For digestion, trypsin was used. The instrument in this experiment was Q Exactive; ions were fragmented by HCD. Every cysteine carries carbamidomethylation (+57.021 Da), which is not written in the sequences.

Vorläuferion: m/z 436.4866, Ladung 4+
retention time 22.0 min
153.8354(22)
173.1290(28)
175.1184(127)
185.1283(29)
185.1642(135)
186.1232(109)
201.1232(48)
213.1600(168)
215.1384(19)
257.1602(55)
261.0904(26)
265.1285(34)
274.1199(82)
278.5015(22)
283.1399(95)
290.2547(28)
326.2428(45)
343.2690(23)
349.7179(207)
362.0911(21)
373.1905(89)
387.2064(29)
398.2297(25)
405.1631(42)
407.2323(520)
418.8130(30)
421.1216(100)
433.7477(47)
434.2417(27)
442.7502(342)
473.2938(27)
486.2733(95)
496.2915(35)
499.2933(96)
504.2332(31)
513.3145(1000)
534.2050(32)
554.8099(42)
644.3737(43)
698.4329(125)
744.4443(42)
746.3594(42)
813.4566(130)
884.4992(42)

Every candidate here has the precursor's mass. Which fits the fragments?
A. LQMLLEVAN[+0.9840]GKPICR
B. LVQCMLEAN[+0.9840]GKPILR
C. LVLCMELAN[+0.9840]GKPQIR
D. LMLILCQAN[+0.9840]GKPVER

LVLCMELAN[+0.9840]GKPQIR, listed as C. Matching the b and y ions to the spectrum gives 3 for A, 2 for B, 14 for C and 1 for D.

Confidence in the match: near certain
Fragment annotation:
y1: 175.1184
y4: 513.3145
y4^2+: 257.1602
y6: 698.4329
y6^2+: 349.7179
y7: 813.4566
y7^2+: 407.2323
y8: 884.4992
y8^2+: 442.7502
y9^2+: 499.2933
b2: 213.1600
b3: 326.2428
b4: 486.2733
b6: 746.3594
y4-NH3: 496.2915
y8-NH3^2+: 434.2417
y10-H2O^2+: 554.8099
a2: 185.1642
int(LA): 185.1283
int(GK): 186.1232
int(ME): 261.0904
int(LC): 274.1199
int(VLC): 373.1905
int(LCM): 405.1631
int(CME): 421.1216
int(VLCM): 504.2332
int(LCME): 534.2050